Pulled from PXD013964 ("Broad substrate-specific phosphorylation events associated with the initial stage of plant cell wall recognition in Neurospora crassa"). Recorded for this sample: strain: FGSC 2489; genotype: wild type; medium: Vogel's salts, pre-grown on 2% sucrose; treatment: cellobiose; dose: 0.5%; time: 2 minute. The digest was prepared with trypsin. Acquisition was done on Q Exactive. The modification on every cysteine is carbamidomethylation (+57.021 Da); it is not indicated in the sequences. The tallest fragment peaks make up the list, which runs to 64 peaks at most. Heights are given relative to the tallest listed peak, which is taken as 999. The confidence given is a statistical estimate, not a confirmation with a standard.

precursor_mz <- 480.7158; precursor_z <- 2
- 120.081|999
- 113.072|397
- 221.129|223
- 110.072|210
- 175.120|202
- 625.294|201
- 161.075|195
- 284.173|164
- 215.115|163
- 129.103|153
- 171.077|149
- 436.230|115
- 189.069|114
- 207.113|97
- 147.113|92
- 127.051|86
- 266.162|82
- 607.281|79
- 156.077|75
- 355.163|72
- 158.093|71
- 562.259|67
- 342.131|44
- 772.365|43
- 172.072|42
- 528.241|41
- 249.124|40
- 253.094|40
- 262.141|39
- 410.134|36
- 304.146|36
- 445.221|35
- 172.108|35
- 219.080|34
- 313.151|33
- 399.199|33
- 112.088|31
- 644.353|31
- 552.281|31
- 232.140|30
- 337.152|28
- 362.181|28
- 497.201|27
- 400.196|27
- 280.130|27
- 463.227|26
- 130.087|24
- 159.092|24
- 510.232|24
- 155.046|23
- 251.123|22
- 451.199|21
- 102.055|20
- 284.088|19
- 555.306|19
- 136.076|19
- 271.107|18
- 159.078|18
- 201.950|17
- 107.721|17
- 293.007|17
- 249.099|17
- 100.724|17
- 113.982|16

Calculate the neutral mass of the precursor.
The m/z less the proton mass (1.00728), all multiplied by 2, is 959.417 Da.

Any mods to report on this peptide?
None.

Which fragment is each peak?
m/z 102.055: immonium E
m/z 110.072: immonium H
m/z 120.081: immonium F
m/z 129.103: y1-H2O
m/z 130.087: y1-NH3
m/z 147.113: y1
m/z 161.075: a2
m/z 189.069: b2
m/z 253.094: int(DH)
m/z 266.162: y2-H2O
m/z 284.173: y2
m/z 304.146: y5-H2O^2
m/z 313.151: y5^2
m/z 342.131: int(PED)
m/z 399.199: y3
m/z 510.232: y4-H2O
m/z 528.241: y4
m/z 607.281: y5-H2O
m/z 625.294: y5
m/z 772.365: y6

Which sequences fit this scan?
GMFPEDHK
Probability correct: 99%

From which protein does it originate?
Pyruvate decarboxylase (cfp, P33287), residues 254 to 261.

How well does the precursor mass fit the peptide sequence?
Theory gives m/z 480.7158; the error is then -0.1 ppm.

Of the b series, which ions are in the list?
b2.

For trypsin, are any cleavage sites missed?
Missed sites: 0.